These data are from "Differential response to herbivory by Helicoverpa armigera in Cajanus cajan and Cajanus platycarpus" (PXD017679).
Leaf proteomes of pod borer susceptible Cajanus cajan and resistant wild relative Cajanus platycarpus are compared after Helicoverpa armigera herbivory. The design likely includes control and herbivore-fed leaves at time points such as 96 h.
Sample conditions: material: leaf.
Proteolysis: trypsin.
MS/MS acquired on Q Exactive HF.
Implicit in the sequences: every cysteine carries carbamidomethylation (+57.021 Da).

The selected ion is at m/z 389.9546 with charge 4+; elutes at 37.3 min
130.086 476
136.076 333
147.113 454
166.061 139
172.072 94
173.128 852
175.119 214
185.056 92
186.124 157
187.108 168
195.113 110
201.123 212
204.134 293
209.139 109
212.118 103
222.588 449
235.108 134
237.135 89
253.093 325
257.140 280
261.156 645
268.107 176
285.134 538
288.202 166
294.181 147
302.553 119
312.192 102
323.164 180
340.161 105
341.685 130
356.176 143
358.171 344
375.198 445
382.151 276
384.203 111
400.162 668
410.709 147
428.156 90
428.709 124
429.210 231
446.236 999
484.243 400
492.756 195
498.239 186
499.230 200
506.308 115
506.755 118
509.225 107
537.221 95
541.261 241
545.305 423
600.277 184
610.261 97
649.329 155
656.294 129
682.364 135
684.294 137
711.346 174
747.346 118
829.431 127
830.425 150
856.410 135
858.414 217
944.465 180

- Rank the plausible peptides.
  KTVFHDFHVANGGK
Confidence in the match: almost certain, 99%

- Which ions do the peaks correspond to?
  y1-NH3 = 130.086, y1 = 147.113, NG internal = 172.072, TV-CO internal = 173.128, y2-H2O = 186.124, y2-NH3 = 187.108, TV internal = 201.123, y2 = 204.134, HV-CO internal = 209.139, HV internal = 237.135, HD internal = 253.093, FH-CO internal = 257.140, y3 = 261.156, FH internal = 285.134, b3-NH3 = 312.192, y7^2 = 341.685, b6-NH3^2 = 356.176, y4-NH3 = 358.171, y4 = 375.198, VFH internal = 384.203, FHD internal = 400.162, y5-NH3 = 429.210, y5 = 446.236, b8-NH3^2 = 498.239, VFHD internal = 499.230, b8^2 = 506.755, HDFH internal = 537.221, y10^2 = 541.261, y6 = 545.305, y7 = 682.364, b6-NH3 = 711.346, y8 = 829.431, b7-NH3 = 858.414, y9 = 944.465

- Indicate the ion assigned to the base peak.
  The peak at m/z 446.236 comes from y5, that is, the last 5 residues (ANGGK), charge 1+.

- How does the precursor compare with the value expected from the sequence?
  The m/z calculates to 389.9547, so the error is -0.2 ppm.

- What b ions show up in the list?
  b8.